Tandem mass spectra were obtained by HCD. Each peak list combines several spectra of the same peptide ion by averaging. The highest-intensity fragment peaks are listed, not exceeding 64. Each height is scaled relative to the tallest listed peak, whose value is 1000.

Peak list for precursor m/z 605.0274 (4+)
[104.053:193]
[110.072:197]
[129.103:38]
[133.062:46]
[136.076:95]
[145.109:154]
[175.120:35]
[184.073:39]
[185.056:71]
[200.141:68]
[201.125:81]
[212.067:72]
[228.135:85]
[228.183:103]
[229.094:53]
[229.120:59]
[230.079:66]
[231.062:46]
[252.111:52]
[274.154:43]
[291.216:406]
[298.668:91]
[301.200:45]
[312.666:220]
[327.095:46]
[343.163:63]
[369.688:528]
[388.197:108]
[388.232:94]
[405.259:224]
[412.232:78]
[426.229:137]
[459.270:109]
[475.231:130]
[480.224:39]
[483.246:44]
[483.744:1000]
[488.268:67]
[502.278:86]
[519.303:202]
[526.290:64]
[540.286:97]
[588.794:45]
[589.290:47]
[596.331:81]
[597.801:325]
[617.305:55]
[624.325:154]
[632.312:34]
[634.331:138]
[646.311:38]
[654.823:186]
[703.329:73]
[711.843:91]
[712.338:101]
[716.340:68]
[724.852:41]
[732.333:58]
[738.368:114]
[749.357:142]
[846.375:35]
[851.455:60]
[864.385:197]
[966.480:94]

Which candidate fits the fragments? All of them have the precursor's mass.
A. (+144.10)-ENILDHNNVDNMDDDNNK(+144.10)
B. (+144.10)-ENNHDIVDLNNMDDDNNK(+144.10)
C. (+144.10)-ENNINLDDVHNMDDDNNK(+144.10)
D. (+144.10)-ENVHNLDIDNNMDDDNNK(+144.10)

D

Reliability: very strong
Fragment ions:
ion	m/z
immonium M	104.053
immonium H	110.072
whole tag	145.109
int NL-CO	200.141
int LD-CO	201.125
int NL	228.135
int NN	229.094
int LD	229.120
int DN	230.079
int DD	231.062
int HN	252.111
b1	274.154
y1	291.216
b4 2+	312.666
int NLD	343.163
b5 2+	369.688
b2	388.197
y2-NH3	388.232
y2	405.259
b6 2+	426.229
a3	459.270
b7-NH3 2+	475.231
int HNLD	480.224
b7 2+	483.744
y3-NH3	502.278
y3	519.303
b8 2+	540.286
b9-H2O 2+	588.794
b9-NH3 2+	589.290
a4	596.331
b9 2+	597.801
y4-NH3	617.305
b4	624.325
y4	634.331
b10-NH3 2+	646.311
b10 2+	654.823
b11-NH3 2+	703.329
b11 2+	711.843
b11 2+ isotope	712.338
y5-NH3	732.333
b5	738.368
y5	749.357
y6-H2O	846.375
b6	851.455
y6	864.385
b7	966.480